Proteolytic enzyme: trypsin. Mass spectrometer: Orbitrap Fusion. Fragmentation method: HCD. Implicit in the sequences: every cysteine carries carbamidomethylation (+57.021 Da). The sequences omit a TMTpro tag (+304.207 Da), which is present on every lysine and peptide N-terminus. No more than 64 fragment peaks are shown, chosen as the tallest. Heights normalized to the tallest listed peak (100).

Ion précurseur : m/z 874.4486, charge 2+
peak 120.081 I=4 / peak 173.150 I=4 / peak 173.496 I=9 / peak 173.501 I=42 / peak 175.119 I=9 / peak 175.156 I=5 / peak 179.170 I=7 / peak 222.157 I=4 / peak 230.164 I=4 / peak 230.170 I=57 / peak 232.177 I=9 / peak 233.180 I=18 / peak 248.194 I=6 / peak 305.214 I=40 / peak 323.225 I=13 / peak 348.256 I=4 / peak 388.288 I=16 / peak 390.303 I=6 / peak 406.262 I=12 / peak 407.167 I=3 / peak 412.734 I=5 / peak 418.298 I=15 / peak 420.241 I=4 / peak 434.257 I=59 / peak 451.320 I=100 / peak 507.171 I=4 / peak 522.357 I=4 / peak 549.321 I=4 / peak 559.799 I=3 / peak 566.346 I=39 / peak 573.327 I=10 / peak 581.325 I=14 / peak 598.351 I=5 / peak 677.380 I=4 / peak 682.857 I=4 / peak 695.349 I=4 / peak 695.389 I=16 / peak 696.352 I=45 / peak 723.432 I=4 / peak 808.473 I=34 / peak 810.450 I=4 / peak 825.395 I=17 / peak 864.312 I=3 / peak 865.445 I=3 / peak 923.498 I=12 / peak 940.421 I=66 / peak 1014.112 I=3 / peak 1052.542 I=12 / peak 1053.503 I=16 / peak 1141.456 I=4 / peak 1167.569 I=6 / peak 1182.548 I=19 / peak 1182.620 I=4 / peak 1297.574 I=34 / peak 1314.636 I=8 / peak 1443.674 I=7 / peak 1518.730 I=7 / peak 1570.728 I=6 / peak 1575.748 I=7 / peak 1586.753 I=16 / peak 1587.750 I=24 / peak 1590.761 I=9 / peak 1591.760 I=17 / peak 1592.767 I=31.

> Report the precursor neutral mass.
That works out to 1746.883 Da: (m/z − 1.00728) × 2.

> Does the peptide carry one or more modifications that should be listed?
No, none.

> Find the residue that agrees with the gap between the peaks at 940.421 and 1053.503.
Difference 113.082, in line with leucine or isoleucine (L/I) (residue mass 113.084).

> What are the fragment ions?
120.08 is imm. F | 305.21 is whole tag | 406.26 is a1 | 434.26 is b1 | 451.32 is y1 | 507.17 is int. FDED | 549.32 is y2-NH3 | 566.35 is y2 | 581.33 is b2 | 677.38 is y3-H2O | 695.39 is y3 | 696.35 is b3 | 808.47 is y4 | 825.40 is b4 | 865.45 is prec-H2O^2 | 923.50 is y5 | 940.42 is b5 | 1052.54 is y6 | 1053.50 is b6 | 1167.57 is y7 | 1182.55 is b7 | 1297.57 is b8 | 1314.64 is y8

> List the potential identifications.
EFDEDLEDK
Est. probability: 0.99

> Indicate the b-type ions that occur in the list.
b1, b2, b3, b4, b5, b6, b7 and b8.